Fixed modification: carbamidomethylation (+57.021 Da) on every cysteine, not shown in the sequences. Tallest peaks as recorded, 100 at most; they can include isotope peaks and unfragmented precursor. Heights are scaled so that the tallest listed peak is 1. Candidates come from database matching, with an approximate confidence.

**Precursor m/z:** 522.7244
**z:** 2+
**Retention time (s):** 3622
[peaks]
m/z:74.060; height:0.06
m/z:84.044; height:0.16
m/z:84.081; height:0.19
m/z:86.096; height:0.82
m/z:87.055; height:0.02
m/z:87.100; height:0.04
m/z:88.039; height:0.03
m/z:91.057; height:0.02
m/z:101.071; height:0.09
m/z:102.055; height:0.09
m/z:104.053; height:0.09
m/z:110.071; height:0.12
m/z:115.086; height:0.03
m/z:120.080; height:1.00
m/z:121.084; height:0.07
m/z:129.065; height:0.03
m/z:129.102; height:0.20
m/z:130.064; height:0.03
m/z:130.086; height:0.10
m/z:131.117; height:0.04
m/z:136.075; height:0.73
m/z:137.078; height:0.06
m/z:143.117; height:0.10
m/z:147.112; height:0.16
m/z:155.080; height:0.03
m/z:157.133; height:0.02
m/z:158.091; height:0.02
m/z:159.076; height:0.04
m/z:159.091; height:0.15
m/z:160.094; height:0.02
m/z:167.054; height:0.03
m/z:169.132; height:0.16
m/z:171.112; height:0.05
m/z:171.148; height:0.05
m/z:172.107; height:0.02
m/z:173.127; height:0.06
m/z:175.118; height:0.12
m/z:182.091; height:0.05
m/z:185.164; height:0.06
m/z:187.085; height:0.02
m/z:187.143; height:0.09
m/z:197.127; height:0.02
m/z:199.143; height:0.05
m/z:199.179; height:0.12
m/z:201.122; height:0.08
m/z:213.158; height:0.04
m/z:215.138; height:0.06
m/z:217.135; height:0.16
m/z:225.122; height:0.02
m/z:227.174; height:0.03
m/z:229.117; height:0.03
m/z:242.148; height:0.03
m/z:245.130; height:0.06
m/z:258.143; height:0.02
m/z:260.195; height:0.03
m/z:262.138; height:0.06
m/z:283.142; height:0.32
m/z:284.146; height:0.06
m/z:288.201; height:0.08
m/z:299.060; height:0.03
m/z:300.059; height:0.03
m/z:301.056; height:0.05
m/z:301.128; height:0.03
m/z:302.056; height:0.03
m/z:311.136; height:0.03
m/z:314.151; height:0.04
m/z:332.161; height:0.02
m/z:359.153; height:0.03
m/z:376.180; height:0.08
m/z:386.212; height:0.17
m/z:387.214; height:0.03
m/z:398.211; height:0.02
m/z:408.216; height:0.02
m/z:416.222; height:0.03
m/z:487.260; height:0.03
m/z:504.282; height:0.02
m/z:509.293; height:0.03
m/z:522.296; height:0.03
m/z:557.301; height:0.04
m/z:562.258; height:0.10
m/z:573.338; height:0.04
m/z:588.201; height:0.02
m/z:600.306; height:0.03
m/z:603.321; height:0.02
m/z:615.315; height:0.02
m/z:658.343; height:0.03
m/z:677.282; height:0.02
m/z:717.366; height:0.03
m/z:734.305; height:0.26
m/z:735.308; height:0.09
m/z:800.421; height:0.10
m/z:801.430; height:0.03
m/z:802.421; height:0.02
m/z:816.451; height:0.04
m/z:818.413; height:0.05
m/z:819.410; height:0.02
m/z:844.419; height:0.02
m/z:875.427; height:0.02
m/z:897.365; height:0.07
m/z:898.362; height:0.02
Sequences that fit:
1. FYGDWNDK (prob. 0.99)
Molecular formula: C49H61N11O15; Calculated monoisotopic mass: 1043.4349 Da; Intensity explained: 46%; Bonds covered: 7 of 7; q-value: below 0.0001; Neutral mass: 1043.434 Da; Stretches of unproven order: none
Peak labels: 120.08 [F immonium] | 136.08 [Y immonium] | 283.14 [a(2)] | 734.31 [y(6)] | 129.10 [y(1)-H2O] | 84.08 [K-NH3 immonium] | 147.11 [y(1)] | 159.09 [W immonium] | 562.26 [y(4)] | 130.09 [y(1)-NH3] | 735.31 [y(6) M+1] | 376.18 [y(3)] | 897.37 [y(7)] | 121.08 [F immonium M+1] | 137.08 [Y immonium M+1] | 262.14 [y(2)] | 284.15 [a(2) M+1] | 311.14 [b(2)] | 88.04 [D immonium] | 359.15 [y(3)-NH3] | 898.36 [y(7) M+1] | 677.28 [y(5)] | 160.09 [W immonium M+1] | 87.06 [N immonium]

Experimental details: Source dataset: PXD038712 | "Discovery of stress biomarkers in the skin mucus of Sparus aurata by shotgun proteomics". The sample was sourced from Sparus aurata. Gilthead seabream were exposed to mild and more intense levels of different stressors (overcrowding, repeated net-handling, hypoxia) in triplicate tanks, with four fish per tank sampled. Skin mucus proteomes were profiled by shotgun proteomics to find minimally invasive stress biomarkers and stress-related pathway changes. The sample: material: skin mucus; treatment: hypoxia. The protease here was trypsin. The data come from Q Exactive.